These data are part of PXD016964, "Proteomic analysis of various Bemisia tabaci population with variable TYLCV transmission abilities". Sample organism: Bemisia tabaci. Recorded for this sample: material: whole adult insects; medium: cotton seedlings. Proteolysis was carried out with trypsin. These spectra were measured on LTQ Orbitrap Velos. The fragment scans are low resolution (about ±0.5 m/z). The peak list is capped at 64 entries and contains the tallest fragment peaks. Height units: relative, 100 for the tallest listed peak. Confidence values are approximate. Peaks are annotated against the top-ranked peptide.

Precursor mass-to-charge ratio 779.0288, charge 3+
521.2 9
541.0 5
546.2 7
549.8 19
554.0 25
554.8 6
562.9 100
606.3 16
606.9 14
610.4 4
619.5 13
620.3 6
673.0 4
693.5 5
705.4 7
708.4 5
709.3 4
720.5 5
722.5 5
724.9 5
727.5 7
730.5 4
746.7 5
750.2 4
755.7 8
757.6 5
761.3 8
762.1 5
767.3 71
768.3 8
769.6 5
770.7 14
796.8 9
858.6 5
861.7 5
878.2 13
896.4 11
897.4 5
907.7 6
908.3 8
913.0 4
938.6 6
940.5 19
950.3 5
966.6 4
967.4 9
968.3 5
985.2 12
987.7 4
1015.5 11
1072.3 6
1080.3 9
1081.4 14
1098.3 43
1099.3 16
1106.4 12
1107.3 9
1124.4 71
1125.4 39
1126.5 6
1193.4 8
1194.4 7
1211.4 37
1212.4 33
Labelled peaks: y4 at 521.2 | y6 at 767.3 | y7 at 896.4 | y9 at 1124.4 | y10++ at 619.5 | b9 at 985.2 | b10 at 1098.3 | b10++ at 549.8 | b11 at 1211.4 | b11++ at 606.3 | b16++ at 908.3 | b18++ at 1015.5 | y9-H2O at 1106.4 | b9-H2O at 967.4 | b11-H2O at 1193.4 | y9++ or b5 at 562.9 | b19++ or b10-NH3 at 1081.4 | y6 13C at 768.3 | y7 13C at 897.4 | b9-H2O 13C at 968.3 | b10 13C at 1099.3 | y9-H2O 13C at 1107.3 | y9 13C at 1125.4 | b11 13C at 1212.4
Plausible peptides: {"QFTDAYDSGLIPMEFVNTMR": "probable"}
Elemental formula: C103H155N25O33S2 | Precursor error: -0.6 ppm | Share of listed intensity explained: 67% | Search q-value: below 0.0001 | Protein: ATP-citrate synthase (BEMITA_LOCUS6533, A0A7S5LK56) | Protein's organism: Bemisia tabaci | Measured neutral mass: 2334.065 Da | Order not shown by the fragments: Q1-G9, P12-M13, F15-V16, N17-T18, M19-R20